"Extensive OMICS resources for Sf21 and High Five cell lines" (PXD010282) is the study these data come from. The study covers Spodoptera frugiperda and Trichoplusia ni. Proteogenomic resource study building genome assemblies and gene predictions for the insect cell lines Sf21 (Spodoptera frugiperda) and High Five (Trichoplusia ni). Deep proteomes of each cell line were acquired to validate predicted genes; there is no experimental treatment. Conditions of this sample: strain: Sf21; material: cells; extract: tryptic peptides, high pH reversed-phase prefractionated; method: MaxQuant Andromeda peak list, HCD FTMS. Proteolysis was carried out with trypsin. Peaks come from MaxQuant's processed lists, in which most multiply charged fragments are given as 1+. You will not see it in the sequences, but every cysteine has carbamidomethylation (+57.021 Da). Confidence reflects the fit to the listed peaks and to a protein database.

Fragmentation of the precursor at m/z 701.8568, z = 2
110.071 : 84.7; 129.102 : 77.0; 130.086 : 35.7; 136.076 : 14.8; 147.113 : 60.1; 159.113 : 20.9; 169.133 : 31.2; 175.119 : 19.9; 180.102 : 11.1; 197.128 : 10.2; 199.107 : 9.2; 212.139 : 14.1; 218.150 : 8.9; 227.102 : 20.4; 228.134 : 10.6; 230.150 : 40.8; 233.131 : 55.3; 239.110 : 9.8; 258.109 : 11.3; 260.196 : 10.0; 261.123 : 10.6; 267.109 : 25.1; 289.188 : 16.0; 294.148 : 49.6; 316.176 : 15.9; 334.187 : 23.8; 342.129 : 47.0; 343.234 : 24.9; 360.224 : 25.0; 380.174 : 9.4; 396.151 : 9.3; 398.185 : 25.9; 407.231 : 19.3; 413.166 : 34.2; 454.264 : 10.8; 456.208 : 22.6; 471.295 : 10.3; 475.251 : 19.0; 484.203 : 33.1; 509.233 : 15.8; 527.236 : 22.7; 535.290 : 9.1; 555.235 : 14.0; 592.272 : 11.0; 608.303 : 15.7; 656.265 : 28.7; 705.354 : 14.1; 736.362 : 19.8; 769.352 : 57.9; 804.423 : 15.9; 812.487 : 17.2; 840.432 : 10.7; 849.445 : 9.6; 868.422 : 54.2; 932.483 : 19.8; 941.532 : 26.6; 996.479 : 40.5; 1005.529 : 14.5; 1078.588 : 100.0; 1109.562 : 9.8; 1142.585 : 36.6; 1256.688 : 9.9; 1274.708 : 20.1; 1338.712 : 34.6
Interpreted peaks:
1078.588  y9-CH4SO+
110.071  H immonium
129.102  y1-H2O+
147.113  y1+
769.352  b6+
233.131  a2+
868.422  b7+
294.148  y2+
230.150  y2-CH4SO+
996.479  b8+
1142.585  y9+
130.086  y1-NH3+
656.265  b5+
941.532  y8-CH4SO+
398.185  b3+
343.234  y3-CH4SO+
334.187  b3-CH4SO+
932.483  b8-CH4SO+
407.231  y3+
812.487  y7-CH4SO+
804.423  b7-CH4SO+
509.233  internal IHEE
1005.529  y8+
705.354  b6-CH4SO+
592.272  b5-CH4SO+
840.432  a7+
261.123  b2+
471.295  y4-CH4SO+
197.128  b2-CH4SO+
1109.562  b9+
380.174  b3-H2O+
396.151  internal HEE
535.290  y4+
Likeliest peptide: M(ox)IHEELVQLM(ox)K (99%)
Mods: oxidation on M1 and oxidation on M10; Molecular formula: C60H103N15O19S2; Mass error: -0.4 ppm; Matched intensity: 64%; Cleavages seen: 8 of 10; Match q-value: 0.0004; Neutral mass: 1401.699 Da; Residues whose order the peaks leave open: M1-I2